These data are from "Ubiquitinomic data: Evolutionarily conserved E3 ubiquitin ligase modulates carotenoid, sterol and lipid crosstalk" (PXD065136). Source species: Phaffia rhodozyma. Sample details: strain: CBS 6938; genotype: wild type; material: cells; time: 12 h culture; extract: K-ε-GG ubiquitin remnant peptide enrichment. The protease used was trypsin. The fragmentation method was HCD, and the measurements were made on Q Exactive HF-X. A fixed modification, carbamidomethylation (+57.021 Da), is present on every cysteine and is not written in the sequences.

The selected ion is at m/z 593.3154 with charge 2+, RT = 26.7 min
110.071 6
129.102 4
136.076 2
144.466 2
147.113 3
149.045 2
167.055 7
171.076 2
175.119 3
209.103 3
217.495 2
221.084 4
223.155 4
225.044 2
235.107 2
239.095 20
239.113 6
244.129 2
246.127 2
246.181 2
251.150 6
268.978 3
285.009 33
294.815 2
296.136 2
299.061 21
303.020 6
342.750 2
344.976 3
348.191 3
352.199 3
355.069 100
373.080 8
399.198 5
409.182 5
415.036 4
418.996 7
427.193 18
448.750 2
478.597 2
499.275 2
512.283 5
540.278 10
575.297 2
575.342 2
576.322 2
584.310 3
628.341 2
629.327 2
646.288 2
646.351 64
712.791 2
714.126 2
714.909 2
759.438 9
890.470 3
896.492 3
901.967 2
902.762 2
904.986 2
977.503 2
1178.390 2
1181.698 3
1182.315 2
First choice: TSTHIPTVSSR - high, 99%
Modified residues: none; Elemental formula: C49H84N16O18; Precursor error: +1.1 ppm; Bonds covered: 5 of 10; Organism: Phaffia rhodozyma; Measured neutral mass: 1184.616 Da; Stretches of unproven order: T1-S2, P6-S10
Peak labels: {"H immonium": 110.071, "b2-H2O": 171.076, "y1": 175.119, "int. THI": 352.199, "a4": 399.198, "b4-H2O": 409.182, "b4": 427.193, "y8²⁺": 448.750, "y9²⁺": 499.275, "a5": 512.283, "b5": 540.278, "precursor-H2O²⁺": 584.310, "y6-H2O": 628.341, "y6-NH3": 629.327, "y6": 646.351, "y7": 759.438, "y8": 896.492}